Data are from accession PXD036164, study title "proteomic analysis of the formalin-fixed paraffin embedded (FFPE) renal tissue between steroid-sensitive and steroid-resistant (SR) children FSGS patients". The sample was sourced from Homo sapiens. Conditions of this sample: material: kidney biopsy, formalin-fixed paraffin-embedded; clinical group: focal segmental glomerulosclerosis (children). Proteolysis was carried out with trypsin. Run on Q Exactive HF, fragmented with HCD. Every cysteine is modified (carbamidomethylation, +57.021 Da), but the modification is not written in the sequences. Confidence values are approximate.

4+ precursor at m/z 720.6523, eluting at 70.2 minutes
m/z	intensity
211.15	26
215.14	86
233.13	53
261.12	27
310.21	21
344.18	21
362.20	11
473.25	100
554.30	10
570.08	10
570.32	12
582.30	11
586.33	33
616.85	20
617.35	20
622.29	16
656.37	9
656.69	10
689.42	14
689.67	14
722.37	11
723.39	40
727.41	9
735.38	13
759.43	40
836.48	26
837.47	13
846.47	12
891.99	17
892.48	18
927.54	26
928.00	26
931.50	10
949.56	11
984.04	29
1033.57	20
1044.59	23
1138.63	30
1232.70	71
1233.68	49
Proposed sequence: TLEPYPLVIAGEHNIPWLLHLPGSGR
Probability correct: 0.90
Backbone bonds with an ion: 11 of 25; Organism: Homo sapiens; Measured neutral mass: 2878.580 Da
Peak assignments:
int PL	211.15
b2	215.14
int PY-CO	233.13
int PY	261.12
int PLV	310.21
b3	344.18
y7^2+	362.20
y5	473.25
y6	586.33
y11^2+	616.85
y11^2+ 13C	617.35
y7	723.39
y21^3+	759.43
y8	836.48
y9	949.56
y18^2+	984.04
y19^2+	1033.57
y21^2+	1138.63
y11	1232.70